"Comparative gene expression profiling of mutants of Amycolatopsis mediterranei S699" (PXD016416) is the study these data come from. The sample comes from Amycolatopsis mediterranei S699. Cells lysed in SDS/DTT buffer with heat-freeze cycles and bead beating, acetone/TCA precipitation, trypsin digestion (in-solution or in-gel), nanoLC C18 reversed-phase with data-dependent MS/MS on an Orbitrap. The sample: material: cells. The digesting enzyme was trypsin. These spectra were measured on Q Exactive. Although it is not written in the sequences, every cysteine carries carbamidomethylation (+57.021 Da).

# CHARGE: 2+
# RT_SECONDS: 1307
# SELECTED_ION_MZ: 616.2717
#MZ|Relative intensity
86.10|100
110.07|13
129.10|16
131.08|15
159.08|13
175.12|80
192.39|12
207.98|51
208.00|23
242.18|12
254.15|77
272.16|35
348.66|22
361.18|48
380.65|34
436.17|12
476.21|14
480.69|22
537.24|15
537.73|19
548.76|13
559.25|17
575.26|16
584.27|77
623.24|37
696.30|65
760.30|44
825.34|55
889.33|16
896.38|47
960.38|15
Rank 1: ASLAEHM(+15.99)DADR
Certainty: 99%
Also possible: n/a
Chemical formula: C48H78N16O20S | Calculated monoisotopic mass: 1230.5299 Da | Error: -0.9 ppm | Share of listed intensity explained: 84% | Cleavages seen: 8 of 10 | Species: Amycolatopsis mediterranei | Residues whose order the peaks leave open: A1-S2, A9-D10
Peak annotations: y1 (175.12); y3 (361.18); y4 (476.21); y5 (623.24); y6 (760.30); y6^2 (380.65); y7 (889.33); y8 (960.38); y8^2 (480.69); y9^2 (537.24); b2 (159.08); b3 (272.16); y5-CH4SO (559.25); y6-CH4SO (696.30); y6-CH4SO^2 (348.66); y7-CH4SO (825.34); y7-H2O^2 (436.17); y8-CH4SO (896.38); b3-H2O (254.15); a2 (131.08); p-CH4SO^2 (584.27); Imm-L/I (86.10); Imm-H (110.07)